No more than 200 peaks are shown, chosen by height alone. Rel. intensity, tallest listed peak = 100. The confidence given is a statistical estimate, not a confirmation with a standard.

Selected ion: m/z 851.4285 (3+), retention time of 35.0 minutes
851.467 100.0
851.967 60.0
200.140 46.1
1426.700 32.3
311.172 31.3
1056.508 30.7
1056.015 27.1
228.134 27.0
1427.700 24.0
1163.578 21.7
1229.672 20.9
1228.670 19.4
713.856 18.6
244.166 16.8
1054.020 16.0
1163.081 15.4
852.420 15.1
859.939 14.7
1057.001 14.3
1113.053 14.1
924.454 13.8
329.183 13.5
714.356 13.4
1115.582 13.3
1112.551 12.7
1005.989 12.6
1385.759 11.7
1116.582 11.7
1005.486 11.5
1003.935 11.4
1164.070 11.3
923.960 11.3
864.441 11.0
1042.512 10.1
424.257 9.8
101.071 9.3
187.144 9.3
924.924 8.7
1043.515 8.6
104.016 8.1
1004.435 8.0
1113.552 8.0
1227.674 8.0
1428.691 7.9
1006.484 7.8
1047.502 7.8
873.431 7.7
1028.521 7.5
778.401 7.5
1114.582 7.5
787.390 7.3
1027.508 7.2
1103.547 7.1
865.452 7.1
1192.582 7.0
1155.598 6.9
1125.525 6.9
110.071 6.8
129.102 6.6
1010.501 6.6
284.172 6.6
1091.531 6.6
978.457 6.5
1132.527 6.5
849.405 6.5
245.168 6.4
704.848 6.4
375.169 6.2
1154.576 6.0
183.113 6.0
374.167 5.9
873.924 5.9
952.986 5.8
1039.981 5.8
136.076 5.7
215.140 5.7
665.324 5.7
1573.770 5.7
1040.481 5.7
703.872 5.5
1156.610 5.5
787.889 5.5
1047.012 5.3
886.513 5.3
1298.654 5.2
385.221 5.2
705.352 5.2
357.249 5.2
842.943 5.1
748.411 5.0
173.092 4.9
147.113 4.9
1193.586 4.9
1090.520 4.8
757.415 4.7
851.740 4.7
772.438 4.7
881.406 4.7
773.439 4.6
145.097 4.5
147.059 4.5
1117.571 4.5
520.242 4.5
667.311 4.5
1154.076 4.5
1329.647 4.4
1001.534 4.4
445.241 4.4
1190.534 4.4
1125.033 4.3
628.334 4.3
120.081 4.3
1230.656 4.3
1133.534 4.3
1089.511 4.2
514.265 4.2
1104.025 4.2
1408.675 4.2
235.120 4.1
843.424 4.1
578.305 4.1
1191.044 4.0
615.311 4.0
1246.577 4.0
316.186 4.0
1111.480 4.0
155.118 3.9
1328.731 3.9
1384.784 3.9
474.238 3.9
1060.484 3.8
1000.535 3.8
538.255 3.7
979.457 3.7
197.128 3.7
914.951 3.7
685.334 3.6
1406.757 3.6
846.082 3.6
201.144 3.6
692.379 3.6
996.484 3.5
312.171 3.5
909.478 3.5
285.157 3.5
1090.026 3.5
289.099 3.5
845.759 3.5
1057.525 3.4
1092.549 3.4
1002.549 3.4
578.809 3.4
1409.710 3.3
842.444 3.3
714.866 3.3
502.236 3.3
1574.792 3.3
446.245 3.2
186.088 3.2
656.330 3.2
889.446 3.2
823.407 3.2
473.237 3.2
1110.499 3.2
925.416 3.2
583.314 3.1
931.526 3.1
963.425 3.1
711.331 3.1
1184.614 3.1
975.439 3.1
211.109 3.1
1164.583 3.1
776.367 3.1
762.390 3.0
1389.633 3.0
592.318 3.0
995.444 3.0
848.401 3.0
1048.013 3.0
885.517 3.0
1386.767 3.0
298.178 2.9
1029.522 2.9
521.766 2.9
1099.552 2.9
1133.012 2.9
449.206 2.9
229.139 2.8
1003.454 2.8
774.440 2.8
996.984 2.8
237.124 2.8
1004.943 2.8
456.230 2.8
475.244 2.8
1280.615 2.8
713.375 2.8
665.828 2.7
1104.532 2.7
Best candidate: NLTITYTTAFPHTIESFTETHK [near certain]
Mods: none
Chemical formula: C116H174N28O37
Calculated mass: 2551.2595 Da
Precursor mass error: +1.6 ppm
Explained intensity: 45%
Bond coverage: 19 of 21
From protein: Maf-like protein (Celly_3153, F0RE15)
Explained peaks:
immonium H 110.071
immonium F 120.081
y1-H2O 129.102
immonium Y 136.076
int TA-CO 145.097
y1 147.113
int TA 173.092
int LT-CO 187.144
int LT-H2O 197.128
a2 200.140
a2 13C 201.144
b2-NH3 211.109
int LT 215.140
b2 228.134
b2 13C 229.139
int PH 235.120
y2 284.172
int TIT-H2O 298.178
b3-H2O 311.172
int TIT 316.186
b3 329.183
y3 385.221
b4-H2O 424.257
y4 514.265
y5 615.311
y11-H2O++ 656.330
y11++ 665.324
y11++ 13C 665.828
y12-H2O++ 704.848
y12-H2O++ 13C 705.352
y12++ 713.856
y12++ 13C 714.356
y6 762.390
y13++ 787.390
y13++ 13C 787.889
b15-H2O++ 843.424
p-NH3+++ 845.759
y7 849.405
y15++ 873.431
y16-H2O++ 914.951
y16++ 923.960
y16++ 13C 924.454
y8 978.457
y8 13C 979.457
y17-H2O++ 996.484
y17-H2O++ 13C 996.984
y17++ 1005.486
y17++ 13C 1005.989
y17++ 13C2 1006.484
y18-H2O++ 1047.012
y18-NH3++ 1047.502
y18++ 1056.015
y18++ 13C 1056.508
y18++ 13C2 1057.001
y9 1091.531
y19-H2O++ 1103.547
y19-NH3++ 1104.025
y19-NH3++ 13C 1104.532
y19++ 1112.551
y19++ 13C 1113.053
y19++ 13C2 1113.552
y20-H2O++ 1154.076
y20-H2O++ 13C 1154.576
y20++ 1163.081
y20++ 13C 1163.578
y20++ 13C2 1164.070
y10 1192.582
y10 13C 1193.586
y11 1329.647
y12-H2O 1408.675
y12 1426.700
y12 13C 1427.700
y12 13C2 1428.691
y13 1573.770

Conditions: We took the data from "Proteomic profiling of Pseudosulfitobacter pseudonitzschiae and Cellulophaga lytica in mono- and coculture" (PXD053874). Species listed for the study: Cellulophaga lytica and Pseudosulfitobacter pseudonitzschiae. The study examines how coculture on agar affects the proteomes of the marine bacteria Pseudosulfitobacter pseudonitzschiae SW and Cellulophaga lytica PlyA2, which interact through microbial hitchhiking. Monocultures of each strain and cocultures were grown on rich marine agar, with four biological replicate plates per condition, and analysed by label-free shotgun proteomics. Sample details: material: cells from agar colonies; medium: RMAR agar (1.2% agar). Proteolytic enzyme: trypsin. Spectra were acquired by HCD fragmentation; the instrument was Orbitrap Exploris 480.